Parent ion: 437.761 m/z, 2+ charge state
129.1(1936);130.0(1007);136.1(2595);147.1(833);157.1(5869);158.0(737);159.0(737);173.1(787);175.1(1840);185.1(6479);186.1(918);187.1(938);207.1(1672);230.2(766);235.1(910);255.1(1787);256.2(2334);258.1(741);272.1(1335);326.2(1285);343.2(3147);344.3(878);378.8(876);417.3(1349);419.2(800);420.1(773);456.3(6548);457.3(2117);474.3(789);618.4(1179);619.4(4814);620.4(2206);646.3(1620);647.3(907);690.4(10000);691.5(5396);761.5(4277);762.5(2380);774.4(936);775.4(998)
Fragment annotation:
mz,ion
175.1,y1 +R
272.1,y2 +P
343.2,y3 +A
456.3,y4 +I
619.4,y5 +Y
690.4,y6 +A
761.5,y7 +A
185.1,b2 +LA
256.2,b3 +A
419.2,b4 +Y
255.1,y2-17
326.2,y3-17
157.1,a2
136.1,Y immonium
457.3,y4 M+1
620.4,y5 M+1
691.5,y6 M+1
762.5,y7 M+1
Peptide call: LAAYIAPR (prob. 0.99)
PTMs: none
Elemental formula: C41H67N11O10
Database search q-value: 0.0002

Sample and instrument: The enzyme used for digestion was trypsin. Instrument: Orbitrap Fusion, HCD. Fragment tolerance: 0.5 m/z.